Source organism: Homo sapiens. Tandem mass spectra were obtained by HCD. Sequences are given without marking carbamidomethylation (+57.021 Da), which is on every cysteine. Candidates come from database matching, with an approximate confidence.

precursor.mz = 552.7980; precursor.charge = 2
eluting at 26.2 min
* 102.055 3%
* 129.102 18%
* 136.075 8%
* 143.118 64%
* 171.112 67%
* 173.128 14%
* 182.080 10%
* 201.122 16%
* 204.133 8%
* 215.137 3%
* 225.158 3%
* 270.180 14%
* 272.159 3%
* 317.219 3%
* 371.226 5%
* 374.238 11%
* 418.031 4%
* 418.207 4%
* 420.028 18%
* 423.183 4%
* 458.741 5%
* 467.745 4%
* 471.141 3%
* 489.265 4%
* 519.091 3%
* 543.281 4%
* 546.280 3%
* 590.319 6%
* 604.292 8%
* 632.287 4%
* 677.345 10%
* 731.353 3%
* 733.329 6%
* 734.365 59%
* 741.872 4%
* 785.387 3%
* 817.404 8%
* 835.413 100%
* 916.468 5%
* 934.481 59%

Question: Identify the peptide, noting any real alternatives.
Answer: AVVTGSTDGIGK 0.99

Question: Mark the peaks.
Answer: y(2)+ (204.13) | y(3)+ (317.22) | y(4)+ (374.24) | y(5)+ (489.27) | y(7)+ (677.35) | y(8)+ (734.37) | y(9)+ (835.41) | y(9)++ (418.21) | y(10)+ (934.48) | y(10)++ (467.75) | b(2)+ (171.11) | b(3)+ (270.18) | b(4)+ (371.23) | b(8)+ (731.35) | y(1)-H2O+ (129.10) | y(9)-H2O+ (817.40) | y(10)-H2O+ (916.47) | y(10)-H2O++ (458.74) | a(2)+ (143.12) | internal VT-CO (173.13) | internal VT (201.12)

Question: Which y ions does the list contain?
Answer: y2, y3, y4, y5, y7, y8, y9 and y10.